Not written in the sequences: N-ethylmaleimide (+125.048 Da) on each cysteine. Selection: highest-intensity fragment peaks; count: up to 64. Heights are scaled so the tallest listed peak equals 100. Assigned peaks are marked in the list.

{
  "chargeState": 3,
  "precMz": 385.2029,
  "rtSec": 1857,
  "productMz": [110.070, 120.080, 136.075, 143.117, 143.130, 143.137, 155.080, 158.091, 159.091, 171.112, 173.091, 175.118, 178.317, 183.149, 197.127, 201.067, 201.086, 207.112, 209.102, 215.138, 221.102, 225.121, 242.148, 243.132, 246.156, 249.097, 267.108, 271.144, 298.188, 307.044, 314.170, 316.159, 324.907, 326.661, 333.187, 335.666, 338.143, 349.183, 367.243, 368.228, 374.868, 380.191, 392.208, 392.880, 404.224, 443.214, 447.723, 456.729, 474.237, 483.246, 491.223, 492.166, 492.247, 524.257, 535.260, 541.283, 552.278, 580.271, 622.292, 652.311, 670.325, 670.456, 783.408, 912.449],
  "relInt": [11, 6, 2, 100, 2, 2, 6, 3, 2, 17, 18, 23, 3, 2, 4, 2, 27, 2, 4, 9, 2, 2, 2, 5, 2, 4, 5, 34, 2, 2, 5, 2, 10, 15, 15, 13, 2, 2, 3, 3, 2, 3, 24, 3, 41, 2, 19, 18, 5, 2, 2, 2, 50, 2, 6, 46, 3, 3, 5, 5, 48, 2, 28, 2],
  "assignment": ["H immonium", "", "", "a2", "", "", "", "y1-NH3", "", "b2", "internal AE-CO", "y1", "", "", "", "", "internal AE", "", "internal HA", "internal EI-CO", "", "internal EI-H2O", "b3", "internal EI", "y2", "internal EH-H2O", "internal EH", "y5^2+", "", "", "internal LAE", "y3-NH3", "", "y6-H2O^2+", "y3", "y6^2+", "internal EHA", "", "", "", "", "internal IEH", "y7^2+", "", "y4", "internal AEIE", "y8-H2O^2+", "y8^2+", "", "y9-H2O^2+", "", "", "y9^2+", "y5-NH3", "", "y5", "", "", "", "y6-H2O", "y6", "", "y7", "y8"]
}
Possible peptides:
- GLAEIEHASAR	99%
Modified residues: none; Chemical formula: C48H80N16O17; Theoretical neutral mass: 1152.5887 Da; Share of listed intensity explained: 87%; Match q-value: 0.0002

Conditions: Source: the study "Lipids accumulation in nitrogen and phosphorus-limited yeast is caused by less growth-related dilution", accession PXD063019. Species listed for the study: Yarrowia lipolytica and Rhodotorula toruloides. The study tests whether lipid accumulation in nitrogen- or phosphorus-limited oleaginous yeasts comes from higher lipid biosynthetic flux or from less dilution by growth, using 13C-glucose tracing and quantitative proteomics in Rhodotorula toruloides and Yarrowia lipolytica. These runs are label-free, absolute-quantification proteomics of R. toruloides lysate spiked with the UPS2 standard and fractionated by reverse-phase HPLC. The sample: strain: IFO0880; material: cells; method: label-free data-dependent acquisition, Orbitrap Fusion Lumos. Digestion was done with trypsin. Spectra were acquired by HCD fragmentation.